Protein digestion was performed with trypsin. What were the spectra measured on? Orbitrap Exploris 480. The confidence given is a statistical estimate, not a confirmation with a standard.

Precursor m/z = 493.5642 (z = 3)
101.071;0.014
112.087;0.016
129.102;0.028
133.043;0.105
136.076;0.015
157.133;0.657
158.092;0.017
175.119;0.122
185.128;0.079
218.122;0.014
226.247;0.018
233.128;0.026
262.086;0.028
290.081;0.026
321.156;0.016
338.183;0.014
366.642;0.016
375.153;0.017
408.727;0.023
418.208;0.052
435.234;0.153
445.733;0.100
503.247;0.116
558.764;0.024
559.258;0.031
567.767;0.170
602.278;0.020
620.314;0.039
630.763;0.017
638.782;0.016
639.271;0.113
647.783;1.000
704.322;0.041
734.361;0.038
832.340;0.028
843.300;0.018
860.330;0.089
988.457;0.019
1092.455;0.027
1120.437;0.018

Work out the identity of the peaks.
175.119	y(1)
338.183	y(2)
435.234	y(3)
218.122	y(3)²⁺
620.314	y(5)
734.361	y(6)
445.733	y(7)²⁺
503.247	y(8)²⁺
567.767	y(9)²⁺
647.783	y(10)²⁺
704.322	y(11)²⁺
185.128	b(2)
158.092	y(1)-NH3
321.156	y(2)-NH3
418.208	y(3)-NH3
988.457	y(8)-NH3
558.764	y(9)-H2O²⁺
559.258	y(9)-NH3²⁺
638.782	y(10)-H2O²⁺
639.271	y(10)-NH3²⁺
157.133	a(2)
262.086	C[+57.0215]E-CO internal
290.081	C[+57.0215]E internal
101.071	imm Q
112.087	imm R-NH3
133.043	imm C(cam)
136.076	imm Y

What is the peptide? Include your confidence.
AIC[+57.0215]EDRNGQPYR
P(correct): 99%

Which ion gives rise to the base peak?
It is y(10)²⁺ at m/z 647.783: the last 10 residues (CEDRNGQPYR), charge 2+.